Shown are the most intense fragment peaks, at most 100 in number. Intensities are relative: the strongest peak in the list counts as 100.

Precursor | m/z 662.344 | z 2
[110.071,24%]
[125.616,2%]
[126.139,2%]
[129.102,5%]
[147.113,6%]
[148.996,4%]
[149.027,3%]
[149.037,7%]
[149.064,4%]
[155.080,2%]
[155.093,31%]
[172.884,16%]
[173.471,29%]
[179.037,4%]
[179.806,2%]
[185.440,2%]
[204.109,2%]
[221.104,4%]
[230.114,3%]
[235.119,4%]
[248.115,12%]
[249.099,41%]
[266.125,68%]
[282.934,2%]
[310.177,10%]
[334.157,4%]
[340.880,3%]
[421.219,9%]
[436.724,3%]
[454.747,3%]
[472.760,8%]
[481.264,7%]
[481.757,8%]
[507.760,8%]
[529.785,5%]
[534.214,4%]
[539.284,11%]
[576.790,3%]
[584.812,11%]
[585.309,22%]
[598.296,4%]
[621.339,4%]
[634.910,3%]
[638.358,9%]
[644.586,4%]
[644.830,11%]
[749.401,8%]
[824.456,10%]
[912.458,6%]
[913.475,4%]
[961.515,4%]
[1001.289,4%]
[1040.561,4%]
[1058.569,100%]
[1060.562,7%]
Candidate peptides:
1) HQPHK(+58.01)VTQYK [75%]
What each peak is: 110.07 immonium H, 129.10 y1-H2O, 147.11 y1, 230.11 int. TQ, 235.12 int. PH, 248.12 b2-H2O, 249.10 b2-NH3, 266.13 b2, 310.18 y2, 421.22 int. PHK(+58.01), 481.26 y7^2, 507.76 b8^2, 529.79 y8^2, 539.28 y4, 584.81 y9-H2O^2, 585.31 y9-NH3^2, 621.34 int. PHK(+58.01)VT, 638.36 y5, 749.40 int. PHK(+58.01)VTQ, 824.46 y6, 961.52 y7, 1040.56 y8-H2O, 1058.57 y8

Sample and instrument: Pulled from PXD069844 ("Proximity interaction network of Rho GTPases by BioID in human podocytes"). This one is from Homo sapiens. Doxycycline-induced BirA-Rho GTPase, 50 uM biotin 16 h, RIPA lysis, streptavidin pulldown, gel stacking band, trypsin digestion, nanoLC 3 h gradient, Orbitrap Fusion HCD, Mascot search. Proteolysis: trypsin. Measured on Orbitrap Fusion.